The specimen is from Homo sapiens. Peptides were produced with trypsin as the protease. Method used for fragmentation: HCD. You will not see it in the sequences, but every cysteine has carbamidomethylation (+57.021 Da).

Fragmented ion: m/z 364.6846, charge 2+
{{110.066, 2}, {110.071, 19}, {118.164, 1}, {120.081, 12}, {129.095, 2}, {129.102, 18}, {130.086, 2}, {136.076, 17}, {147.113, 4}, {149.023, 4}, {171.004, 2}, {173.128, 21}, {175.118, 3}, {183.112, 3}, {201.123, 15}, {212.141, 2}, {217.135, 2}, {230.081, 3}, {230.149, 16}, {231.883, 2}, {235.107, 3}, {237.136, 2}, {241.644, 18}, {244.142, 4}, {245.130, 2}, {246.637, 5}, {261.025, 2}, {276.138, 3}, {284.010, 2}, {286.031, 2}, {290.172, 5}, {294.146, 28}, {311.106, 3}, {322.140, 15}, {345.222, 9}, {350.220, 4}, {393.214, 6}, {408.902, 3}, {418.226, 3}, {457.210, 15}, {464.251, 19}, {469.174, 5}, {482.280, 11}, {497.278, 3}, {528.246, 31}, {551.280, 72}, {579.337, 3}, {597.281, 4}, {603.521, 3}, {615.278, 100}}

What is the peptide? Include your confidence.
* ISAYM[Oxidation]K (99%)

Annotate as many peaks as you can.
129.102 (y1-18) | 130.086 (y1-17) | 136.076 (immonium Y) | 147.113 (y1) | 173.128 (a2) | 183.112 (b2-18) | 201.123 (b2) | 230.149 (y2-64) | 235.107 (int AY) | 276.138 (y2-18) | 294.146 (y2) | 311.106 (int YM[Oxidation]) | 322.140 (int SAY) | 393.214 (y3-64) | 457.210 (y3) | 464.251 (y4-64) | 469.174 (int SAYM[Oxidation]) | 528.246 (y4) | 551.280 (y5-64) | 615.278 (y5)

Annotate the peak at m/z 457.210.
m/z 457.210 represents y3, namely the last 3 residues (YMK), charge 1+.

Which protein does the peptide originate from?
Glutathione S-transferase Mu 4 (GSTM4, Q03013), residues 194 to 199; the same sequence is also encoded elsewhere (other genes: 3).